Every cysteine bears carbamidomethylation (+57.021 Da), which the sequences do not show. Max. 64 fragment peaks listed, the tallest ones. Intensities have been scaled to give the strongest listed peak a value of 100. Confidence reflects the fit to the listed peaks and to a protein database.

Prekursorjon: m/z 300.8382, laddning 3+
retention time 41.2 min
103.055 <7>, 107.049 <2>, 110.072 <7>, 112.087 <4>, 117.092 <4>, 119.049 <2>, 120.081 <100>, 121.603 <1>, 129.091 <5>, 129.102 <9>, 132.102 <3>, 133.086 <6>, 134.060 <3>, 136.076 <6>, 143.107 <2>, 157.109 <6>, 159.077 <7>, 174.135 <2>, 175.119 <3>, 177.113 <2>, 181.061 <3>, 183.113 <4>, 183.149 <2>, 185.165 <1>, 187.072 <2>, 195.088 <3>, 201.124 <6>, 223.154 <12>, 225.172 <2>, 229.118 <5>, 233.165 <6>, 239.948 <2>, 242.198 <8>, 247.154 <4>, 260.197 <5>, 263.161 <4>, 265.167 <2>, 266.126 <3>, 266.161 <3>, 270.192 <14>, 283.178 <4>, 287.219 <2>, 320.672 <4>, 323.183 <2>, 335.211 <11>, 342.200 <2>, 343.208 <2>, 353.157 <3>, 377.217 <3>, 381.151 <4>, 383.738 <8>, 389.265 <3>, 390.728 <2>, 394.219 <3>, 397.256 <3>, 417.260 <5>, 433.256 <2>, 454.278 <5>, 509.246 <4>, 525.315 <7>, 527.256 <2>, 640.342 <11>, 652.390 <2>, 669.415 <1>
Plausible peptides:
1. FLDAGHKL | 0.99
PTMs: none
Monoisotopic mass: 899.4865 Da
Bond coverage: 7 of 7
Protein match: Protein disulfide-isomerase A3 (PDIA3, P30101)
Location: 290-297
Neutral mass: 899.493 Da
Order not shown by the fragments: none
Matched peaks:
103.055 <7> none, 107.049 <2> none, 110.072 <7> H immonium, 112.087 <4> none, 117.092 <4> none, 119.049 <2> none, 120.081 <100> F immonium, 121.603 <1> none, 129.091 <5> none, 129.102 <9> none, 132.102 <3> y1, 133.086 <6> none, 134.060 <3> none, 136.076 <6> none, 143.107 <2> none, 157.109 <6> none, 159.077 <7> internal-DA-CO, 174.135 <2> none, 175.119 <3> none, 177.113 <2> none, 181.061 <3> none, 183.113 <4> none, 183.149 <2> none, 185.165 <1> none, 187.072 <2> internal-DA, 195.088 <3> internal-GH, 201.124 <6> internal-LD-CO, 223.154 <12> none, 225.172 <2> none, 229.118 <5> internal-LD, 233.165 <6> a2, 239.948 <2> none, 242.198 <8> none, 247.154 <4> none, 260.197 <5> y2, 263.161 <4> y5++, 265.167 <2> none, 266.126 <3> internal-AGH, 266.161 <3> internal-HK, 270.192 <14> none, 283.178 <4> none, 287.219 <2> none, 320.672 <4> y6++, 323.183 <2> internal-GHK, 335.211 <11> none, 342.200 <2> none, 343.208 <2> none, 353.157 <3> none, 377.217 <3> y7++, 381.151 <4> internal-DAGH, 383.738 <8> none, 389.265 <3> none, 390.728 <2> none, 394.219 <3> internal-AGHK, 397.256 <3> y3, 417.260 <5> none, 433.256 <2> none, 454.278 <5> y4, 509.246 <4> none, 525.315 <7> y5, 527.256 <2> none, 640.342 <11> y6, 652.390 <2> none, 669.415 <1> none

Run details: Sample species: Homo sapiens. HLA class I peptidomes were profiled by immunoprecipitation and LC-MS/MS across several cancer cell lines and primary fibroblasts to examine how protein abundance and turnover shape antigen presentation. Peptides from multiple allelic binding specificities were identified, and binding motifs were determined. Recorded for this sample: material: cells; extract: HLA class I bound peptides (immunoprecipitation); method: Q Exactive. The fragmentation method was HCD.